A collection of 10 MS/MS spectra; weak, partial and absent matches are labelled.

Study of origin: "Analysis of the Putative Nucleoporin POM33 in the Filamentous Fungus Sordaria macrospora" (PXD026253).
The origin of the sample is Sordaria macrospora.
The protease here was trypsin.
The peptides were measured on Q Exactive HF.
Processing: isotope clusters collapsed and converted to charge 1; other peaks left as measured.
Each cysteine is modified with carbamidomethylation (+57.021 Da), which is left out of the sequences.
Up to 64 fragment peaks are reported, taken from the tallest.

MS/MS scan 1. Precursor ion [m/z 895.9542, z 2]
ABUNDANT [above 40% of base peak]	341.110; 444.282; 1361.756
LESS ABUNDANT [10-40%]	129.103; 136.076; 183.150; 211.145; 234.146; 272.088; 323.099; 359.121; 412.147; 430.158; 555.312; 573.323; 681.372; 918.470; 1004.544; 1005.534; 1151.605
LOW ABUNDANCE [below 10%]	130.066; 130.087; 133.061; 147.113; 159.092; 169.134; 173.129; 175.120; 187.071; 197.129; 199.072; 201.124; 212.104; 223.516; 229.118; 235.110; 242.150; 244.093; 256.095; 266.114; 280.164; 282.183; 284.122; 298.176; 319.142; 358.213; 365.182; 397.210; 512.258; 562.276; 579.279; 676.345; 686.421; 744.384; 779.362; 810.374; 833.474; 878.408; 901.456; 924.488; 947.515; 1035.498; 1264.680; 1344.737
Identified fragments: 129.103 = y1-H2O | 130.087 = y1-NH3 | 147.113 = y1 | 173.129 = internal LS-CO | 183.150 = internal PL-CO | 187.071 = internal GE | 201.124 = internal LS | 211.145 = internal PL | 234.146 = y2 | 244.093 = a3 | 272.088 = b3 | 280.164 = internal PLS-H2O | 282.183 = internal APL | 298.176 = internal PLS | 319.142 = internal FGN | 341.110 = b4-H2O | 358.213 = internal PLF | 359.121 = b4 | 412.147 = b5-H2O | 430.158 = b5 | 444.282 = y4 | 555.312 = y5-H2O | 573.323 = y5 | 676.345 = internal PLFGNF | 681.372 = y12++ | 686.421 = y6 | 833.474 = y7 | 947.515 = y8 | 1004.544 = y9 | 1151.605 = y10 | 1264.680 = y11 | 1344.737 = y12-NH3 | 1361.756 = y12
Ranking:
1) (+27.99)-GGESAPLFGNFLEPLSK (confidence 85%)
Modifications: formylation on the N-terminus
Elemental formula: C82H123N19O26
Precursor error: +2.9 ppm
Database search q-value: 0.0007

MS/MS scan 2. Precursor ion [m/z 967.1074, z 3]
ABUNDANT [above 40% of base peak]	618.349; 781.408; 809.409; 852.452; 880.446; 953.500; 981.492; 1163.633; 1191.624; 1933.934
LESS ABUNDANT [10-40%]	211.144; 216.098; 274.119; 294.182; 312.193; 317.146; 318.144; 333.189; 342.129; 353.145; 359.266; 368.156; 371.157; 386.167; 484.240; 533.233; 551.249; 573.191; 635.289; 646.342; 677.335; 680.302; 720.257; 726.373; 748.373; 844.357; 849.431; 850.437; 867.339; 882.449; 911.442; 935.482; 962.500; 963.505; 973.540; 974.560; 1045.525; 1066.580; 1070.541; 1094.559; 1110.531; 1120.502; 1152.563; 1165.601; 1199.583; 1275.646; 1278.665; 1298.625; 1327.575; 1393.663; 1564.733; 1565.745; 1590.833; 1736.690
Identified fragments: 216.098 = b2 | 294.182 = internal PLT-H2O | 312.193 = internal PLT | 317.146 = b3 | 359.266 = y3 | 386.167 = b4-H2O | 533.233 = b5-H2O | 551.249 = b5 | 618.349 = y6 | 680.302 = b6-H2O | 781.408 = y7 | 852.452 = y8 | 935.482 = y9-H2O | 953.500 = y9 | 1066.580 = y10 | 1163.633 = y11 | 1278.665 = y12 | 1393.663 = y13 | 1564.733 = y15 | 1736.690 = b17
Ranking:
1) SQTSFFGS(+27.99)FFGGGGNDDPLTAYGSDLVK (confidence 35%)

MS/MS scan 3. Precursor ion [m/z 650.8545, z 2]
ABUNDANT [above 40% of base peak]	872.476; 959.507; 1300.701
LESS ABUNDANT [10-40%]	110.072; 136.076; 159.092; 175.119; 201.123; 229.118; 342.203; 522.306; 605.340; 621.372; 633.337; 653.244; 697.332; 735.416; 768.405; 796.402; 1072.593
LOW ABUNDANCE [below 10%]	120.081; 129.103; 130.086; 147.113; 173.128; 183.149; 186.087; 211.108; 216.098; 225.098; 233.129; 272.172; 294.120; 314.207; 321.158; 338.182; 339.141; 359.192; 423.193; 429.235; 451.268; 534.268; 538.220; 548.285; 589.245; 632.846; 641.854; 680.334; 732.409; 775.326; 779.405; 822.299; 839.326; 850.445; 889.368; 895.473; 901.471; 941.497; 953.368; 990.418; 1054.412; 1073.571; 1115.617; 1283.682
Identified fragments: 110.072 = Imm-H | 136.076 = Imm-Y | 175.119 = y1 | 201.123 = a2 | 211.108 = b2-H2O | 225.098 = internal SH | 229.118 = b2 | 314.207 = a3 | 321.158 = y2-NH3 | 338.182 = y2 | 339.141 = internal SHN | 342.203 = b3 | 429.235 = b4 | 451.268 = y3 | 522.306 = y4 | 548.285 = b5-H2O | 621.372 = y5 | 641.854 = precursor-H2O++ | 680.334 = b6 | 735.416 = y6 | 779.405 = b7 | 850.445 = b8 | 872.476 = y7 | 941.497 = y8-H2O | 959.507 = y8 | 1072.593 = y9 | 1300.701 = precursor
Ranking:
1) (+27.99)-TVISHNVAIYR (confidence 85%)
Modifications: formylation on the N-terminus
Elemental formula: C58H93N17O17
Precursor error: +0.7 ppm
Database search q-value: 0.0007

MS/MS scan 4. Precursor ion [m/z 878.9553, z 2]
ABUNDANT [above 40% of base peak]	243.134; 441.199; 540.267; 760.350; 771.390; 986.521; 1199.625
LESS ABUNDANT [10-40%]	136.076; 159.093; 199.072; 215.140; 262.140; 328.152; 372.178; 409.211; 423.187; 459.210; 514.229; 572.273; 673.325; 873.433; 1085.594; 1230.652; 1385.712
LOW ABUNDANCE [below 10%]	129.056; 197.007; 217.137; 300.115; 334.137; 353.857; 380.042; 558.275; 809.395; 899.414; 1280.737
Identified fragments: 136.076 = Imm-Y | 215.140 = a2 | 243.134 = b2 | 262.140 = y2 | 372.178 = b3 | 409.211 = y3 | 441.199 = b4-H2O | 459.210 = b4 | 540.267 = b5-H2O | 558.275 = b5 | 572.273 = y4 | 673.325 = y5 | 760.350 = y6 | 771.390 = b7 | 873.433 = y7 | 986.521 = y8 | 1085.594 = y9 | 1199.625 = y10 | 1385.712 = y12
Ranking:
1) (+27.99)-TIESVNVIISTYFDK (confidence 90%)
Modifications: formylation on the N-terminus
Elemental formula: C80H125N17O27
Precursor error: +1.7 ppm
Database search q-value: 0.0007

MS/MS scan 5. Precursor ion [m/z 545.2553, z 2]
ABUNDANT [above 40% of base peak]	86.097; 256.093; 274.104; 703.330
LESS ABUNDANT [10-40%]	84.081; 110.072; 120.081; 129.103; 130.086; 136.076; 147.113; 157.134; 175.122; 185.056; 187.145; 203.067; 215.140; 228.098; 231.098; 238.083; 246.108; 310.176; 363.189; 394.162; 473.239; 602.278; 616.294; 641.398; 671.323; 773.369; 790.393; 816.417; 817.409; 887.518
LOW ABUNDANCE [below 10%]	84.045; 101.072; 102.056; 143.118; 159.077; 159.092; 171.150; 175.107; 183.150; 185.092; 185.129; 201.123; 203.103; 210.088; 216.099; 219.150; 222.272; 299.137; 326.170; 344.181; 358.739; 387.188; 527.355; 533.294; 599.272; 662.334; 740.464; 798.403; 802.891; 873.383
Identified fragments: 84.045 = Imm-E-H2O | 84.081 = Imm-K-NH3 | 86.097 = Imm-L/I | 102.056 = Imm-E | 129.103 = y1-H2O | 130.086 = y1-NH3 | 136.076 = Imm-Y | 147.113 = y1 | 157.134 = internal AL-CO | 159.077 = internal SA | 185.056 = b2-H2O | 185.129 = internal AL | 187.145 = internal LT-CO | 203.067 = b2 | 203.103 = internal TE-CO | 215.140 = internal LT | 231.098 = internal TE | 246.108 = a3 | 256.093 = b3-H2O | 274.104 = b3 | 310.176 = y2 | 326.170 = internal LTE-H2O | 344.181 = internal LTE | 387.188 = b4 | 394.162 = internal TEY | 473.239 = y3 | 599.272 = b6-H2O | 602.278 = y4 | 703.330 = y5 | 798.403 = y6-H2O | 816.417 = y6
Ranking:
1) (+27.99)-SSALTEYYK (confidence 80%)

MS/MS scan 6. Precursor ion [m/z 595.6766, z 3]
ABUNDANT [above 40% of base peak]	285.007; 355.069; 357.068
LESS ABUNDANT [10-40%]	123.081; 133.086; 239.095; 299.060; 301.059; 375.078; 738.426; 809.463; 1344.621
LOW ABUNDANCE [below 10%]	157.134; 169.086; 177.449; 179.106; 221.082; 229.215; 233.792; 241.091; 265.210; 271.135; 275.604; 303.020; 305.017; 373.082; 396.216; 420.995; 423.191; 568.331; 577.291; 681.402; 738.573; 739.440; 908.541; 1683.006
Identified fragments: 396.216 = b5-H2O | 568.331 = y4 | 577.291 = b6 | 681.402 = y5 | 738.426 = y6 | 809.463 = y7 | 908.541 = y8
Ranking:
1) ASAIAYLSVVAGIFFVR as its M+1 isotope (confidence 90%)
Modifications: none
Elemental formula: C86H134N20O21
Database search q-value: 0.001

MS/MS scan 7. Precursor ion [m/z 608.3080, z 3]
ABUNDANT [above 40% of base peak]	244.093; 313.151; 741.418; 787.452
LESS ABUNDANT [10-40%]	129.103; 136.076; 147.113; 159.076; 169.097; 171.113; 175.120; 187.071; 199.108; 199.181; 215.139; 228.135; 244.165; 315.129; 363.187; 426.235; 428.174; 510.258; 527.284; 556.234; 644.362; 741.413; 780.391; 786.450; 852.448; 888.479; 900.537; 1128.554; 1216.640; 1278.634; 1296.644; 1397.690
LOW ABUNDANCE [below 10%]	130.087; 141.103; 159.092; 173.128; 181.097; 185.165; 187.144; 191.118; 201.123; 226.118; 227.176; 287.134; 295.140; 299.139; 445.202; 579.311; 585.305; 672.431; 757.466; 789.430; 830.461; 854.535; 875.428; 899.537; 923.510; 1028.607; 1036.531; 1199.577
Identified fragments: 129.103 = y1-H2O | 130.087 = y1-NH3 | 147.113 = y1 | 171.113 = a2 | 181.097 = b2-H2O | 199.108 = b2 | 226.118 = internal PAG | 295.140 = b3-H2O | 313.151 = b3 | 363.187 = y3 | 426.235 = b4 | 510.258 = b5-NH3 | 527.284 = b5 | 556.234 = internal PAGSDQ | 644.362 = y6 | 741.413 = y7 | 852.448 = y8-NH3 | 1128.554 = y11 | 1278.634 = y13-H2O | 1296.644 = y13 | 1397.690 = y14
Ranking:
1) (+27.99)-AVNITPAGSDQPPALSEK (confidence 80%)

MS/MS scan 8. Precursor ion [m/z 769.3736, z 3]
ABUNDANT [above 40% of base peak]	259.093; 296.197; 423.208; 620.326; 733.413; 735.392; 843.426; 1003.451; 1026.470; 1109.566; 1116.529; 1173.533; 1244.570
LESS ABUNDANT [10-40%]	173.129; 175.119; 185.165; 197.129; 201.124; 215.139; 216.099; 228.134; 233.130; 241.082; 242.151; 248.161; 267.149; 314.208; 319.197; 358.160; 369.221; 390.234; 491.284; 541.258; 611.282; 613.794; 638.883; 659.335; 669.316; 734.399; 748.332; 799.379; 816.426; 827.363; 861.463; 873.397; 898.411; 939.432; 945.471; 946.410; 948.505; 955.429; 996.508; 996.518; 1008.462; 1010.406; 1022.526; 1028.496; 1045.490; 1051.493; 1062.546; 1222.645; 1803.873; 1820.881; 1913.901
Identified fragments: 241.082 = b2-H2O | 248.161 = y2 | 259.093 = b2 | 319.197 = y3 | 358.160 = b3 | 390.234 = y4 | 491.284 = y5 | 613.794 = b12-H2O++ | 620.326 = y6 | 733.413 = y7 | 799.379 = a7 | 827.363 = b7 | 861.463 = y8 | 898.411 = b8 | 948.505 = y9 | 955.429 = b9 | 1008.462 = b10-H2O | 1026.470 = b10 | 1062.546 = y10 | 1173.533 = b11 | 1244.570 = b12 | 1803.873 = y18-NH3 | 1820.881 = y18
Ranking:
1) (+27.99)-TEVQFGHAGAFANSQLETAATK (confidence 70%)
2) T(+27.99)EVQFGHAGAFANSQLETAATK (confidence 15%)
Too few site-determining ions to place the modification firmly.

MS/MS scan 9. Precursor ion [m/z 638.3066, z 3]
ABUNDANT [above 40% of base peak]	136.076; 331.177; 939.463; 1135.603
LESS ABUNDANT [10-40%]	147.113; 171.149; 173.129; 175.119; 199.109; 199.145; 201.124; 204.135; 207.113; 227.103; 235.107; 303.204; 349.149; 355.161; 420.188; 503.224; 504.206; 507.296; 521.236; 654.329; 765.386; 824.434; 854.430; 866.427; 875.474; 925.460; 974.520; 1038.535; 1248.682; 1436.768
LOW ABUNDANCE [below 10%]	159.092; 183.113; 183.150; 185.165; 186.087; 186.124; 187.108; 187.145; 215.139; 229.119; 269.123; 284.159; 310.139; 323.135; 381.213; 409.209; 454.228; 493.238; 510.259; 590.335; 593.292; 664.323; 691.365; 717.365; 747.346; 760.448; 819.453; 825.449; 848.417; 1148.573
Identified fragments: 136.076 = Imm-Y | 147.113 = y1 | 186.124 = y2-H2O | 187.108 = y2-NH3 | 204.135 = y2 | 207.113 = a2 | 235.107 = b2 | 303.204 = y3 | 349.149 = b3 | 355.161 = internal PEQ | 420.188 = b4 | 454.228 = internal PEQV | 493.238 = a5 | 503.224 = b5-H2O | 504.206 = b5-NH3 | 507.296 = y5 | 521.236 = b5 | 654.329 = y6 | 824.434 = y8 | 866.427 = y17-H2O++ | 939.463 = y9 | 1038.535 = y10
Ranking:
1) YANATPEQVN(+0.98)GLM(+15.99)GFVGK (confidence 99%)
Modifications: deamidation on N10 and oxidation on M13
Elemental formula: C84H129N21O28S
Precursor error: -3.0 ppm
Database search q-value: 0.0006

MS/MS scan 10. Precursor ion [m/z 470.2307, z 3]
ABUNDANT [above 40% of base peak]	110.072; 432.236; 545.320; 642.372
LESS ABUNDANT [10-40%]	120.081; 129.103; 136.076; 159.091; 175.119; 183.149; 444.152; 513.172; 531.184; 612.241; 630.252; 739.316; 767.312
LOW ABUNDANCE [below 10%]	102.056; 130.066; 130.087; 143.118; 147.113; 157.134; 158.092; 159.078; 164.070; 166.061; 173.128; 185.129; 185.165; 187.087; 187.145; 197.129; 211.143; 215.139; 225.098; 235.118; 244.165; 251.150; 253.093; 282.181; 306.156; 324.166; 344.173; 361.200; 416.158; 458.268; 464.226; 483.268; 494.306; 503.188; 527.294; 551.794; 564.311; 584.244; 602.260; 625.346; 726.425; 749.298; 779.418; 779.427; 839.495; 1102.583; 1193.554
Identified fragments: 110.072 = Imm-H | 136.076 = Imm-Y | 157.134 = internal LA-CO | 158.092 = y1-NH3 | 159.091 = Imm-W | 164.070 = a1 | 175.119 = y1 | 183.149 = internal PL-CO | 185.129 = internal LA | 211.143 = internal PL | 225.098 = internal HS | 235.118 = internal HP | 253.093 = internal DH | 282.181 = internal PLA | 306.156 = internal HSV-H2O | 324.166 = internal HSV | 344.173 = y2-NH3 | 361.200 = y2 | 416.158 = a3 | 432.236 = y3 | 444.152 = b3 | 464.226 = precursor-H2O+++ | 483.268 = y8++ | 503.188 = a4 | 513.172 = b4-H2O | 531.184 = b4 | 545.320 = y4 | 551.794 = y9++ | 602.260 = a5 | 612.241 = b5-H2O | 625.346 = y5-NH3 | 630.252 = b5 | 642.372 = y5 | 739.316 = a6 | 749.298 = b6-H2O | 767.312 = b6 | 779.427 = y6 | 1102.583 = y9
Ranking:
1) (+27.99)-YDHSVHPLAWR (confidence 90%)
Modifications: formylation on the N-terminus
Elemental formula: C65H89N19O17
Precursor error: +1.3 ppm
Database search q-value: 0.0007